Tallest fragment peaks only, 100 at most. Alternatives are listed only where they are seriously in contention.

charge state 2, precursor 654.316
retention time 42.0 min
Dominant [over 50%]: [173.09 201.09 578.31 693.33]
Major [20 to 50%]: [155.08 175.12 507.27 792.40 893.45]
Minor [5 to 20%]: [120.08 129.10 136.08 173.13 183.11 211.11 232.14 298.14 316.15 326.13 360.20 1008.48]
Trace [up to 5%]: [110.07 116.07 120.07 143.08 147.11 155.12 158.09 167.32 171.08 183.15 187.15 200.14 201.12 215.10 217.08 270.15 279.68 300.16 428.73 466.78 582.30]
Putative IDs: {"AEVDTVDAFQGR": "confident"}
Bond coverage: 10 of 11
Taxon: Homo sapiens
Observed mass: 1306.617 Da
Peak identities: 175.12 y1+; 232.14 y2+; 360.20 y3+; 507.27 y4+; 578.31 y5+; 693.33 y6+; 792.40 y7+; 893.45 y8+; 1008.48 y9+; 201.09 b2+; 300.16 b3+; 158.09 y1-NH3+; 173.09 a2+; 173.13 int(TV-CO); 183.11 int(TV-H2O); 201.12 int(TV); 215.10 int(VD); 217.08 int(DT); 298.14 int(VDT-H2O); 316.15 int(VDT); 120.08 imm F

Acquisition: Taxon: Homo sapiens. The technique used to fragment the peptides was HCD.